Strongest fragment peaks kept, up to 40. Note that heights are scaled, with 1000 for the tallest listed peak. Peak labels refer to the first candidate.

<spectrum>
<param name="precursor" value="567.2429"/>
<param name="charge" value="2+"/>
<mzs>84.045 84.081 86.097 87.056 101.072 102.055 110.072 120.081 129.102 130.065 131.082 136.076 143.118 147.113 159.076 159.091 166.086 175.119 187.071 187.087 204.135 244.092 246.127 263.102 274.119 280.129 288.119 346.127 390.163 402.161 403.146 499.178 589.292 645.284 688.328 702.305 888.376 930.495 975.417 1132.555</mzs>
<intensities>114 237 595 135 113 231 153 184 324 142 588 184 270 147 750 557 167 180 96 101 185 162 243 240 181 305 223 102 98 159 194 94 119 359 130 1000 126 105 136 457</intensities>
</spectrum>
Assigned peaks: 147.11 is y1 | 204.14 is y2 | 645.28 is y6 | 702.31 is y7 | 888.38 is y8 | 975.42 is y9 | 159.08 is b2 | 129.10 is y1-H2O | 131.08 is a2 | 499.18 is internal PNDDG | 84.08 is imm(K-NH3) | 87.06 is imm(N) | 159.09 is imm(W)
Proposed peptide: SASWGPNDDGK
Match confidence: 90%
Modifications: none | Molecular formula: C47H68N14O19 | Calculated mass: 1132.4785 Da | Precursor error: -6.4 ppm | Matched intensity: 47% | Cleavages seen: 6 of 10 | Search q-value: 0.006 | Taxon: Mus musculus | Order not fixed by the main ion series: S1-A2, P6-D9

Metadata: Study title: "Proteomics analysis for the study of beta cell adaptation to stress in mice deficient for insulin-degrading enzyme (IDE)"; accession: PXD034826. The sample material stems from Mus musculus. Sample details: strain: NOD; material: pancreatic islets. The enzyme used for digestion was trypsin. What were the spectra measured on? timsTOF. Fragments with a clear isotope pattern were recalculated as singly charged ions.